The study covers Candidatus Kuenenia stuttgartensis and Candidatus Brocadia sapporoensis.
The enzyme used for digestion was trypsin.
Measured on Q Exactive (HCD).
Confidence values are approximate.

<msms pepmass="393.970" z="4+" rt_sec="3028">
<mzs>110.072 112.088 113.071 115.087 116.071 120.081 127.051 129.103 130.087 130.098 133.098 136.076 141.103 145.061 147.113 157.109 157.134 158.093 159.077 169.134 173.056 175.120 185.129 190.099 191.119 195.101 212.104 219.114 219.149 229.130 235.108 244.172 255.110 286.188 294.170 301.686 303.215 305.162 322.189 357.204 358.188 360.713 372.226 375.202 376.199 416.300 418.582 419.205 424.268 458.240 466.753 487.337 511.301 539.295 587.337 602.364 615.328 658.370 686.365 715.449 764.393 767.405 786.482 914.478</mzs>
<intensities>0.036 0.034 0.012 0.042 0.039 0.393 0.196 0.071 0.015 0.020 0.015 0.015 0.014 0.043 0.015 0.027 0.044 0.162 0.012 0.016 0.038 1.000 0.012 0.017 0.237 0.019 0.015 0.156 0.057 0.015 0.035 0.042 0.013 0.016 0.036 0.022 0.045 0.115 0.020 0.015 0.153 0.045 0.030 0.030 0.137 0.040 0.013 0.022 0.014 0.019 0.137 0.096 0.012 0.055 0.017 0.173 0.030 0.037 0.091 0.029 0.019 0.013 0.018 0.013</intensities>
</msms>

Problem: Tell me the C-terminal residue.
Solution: Arginine, i.e. R.

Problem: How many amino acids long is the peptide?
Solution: Residue count: 14.

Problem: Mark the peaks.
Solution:
112.088 imm. R-NH3
120.081 imm. F
145.061 a2
157.109 y1-H2O
157.134 AI-CO internal
158.093 y1-NH3
173.056 b2
175.120 y1
185.129 AI internal
244.172 y4²⁺
286.188 y2-NH3
301.686 y5²⁺
303.215 y2
416.300 y3
418.582 y11³⁺
419.205 FDR internal
424.268 RPVA internal
487.337 y4
602.364 y5
715.449 y6
786.482 y7

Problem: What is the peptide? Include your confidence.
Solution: GDFDRPVAIDALKR - 99%

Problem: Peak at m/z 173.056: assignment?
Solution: m/z 173.056 is b2: the first 2 residues (GD), charge 1+.

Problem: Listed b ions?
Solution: b2.

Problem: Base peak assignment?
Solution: m/z 175.120 = y1; the last residue (R), charge 1+.

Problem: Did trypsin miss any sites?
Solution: Cleavage was missed after K13, for a total of 1.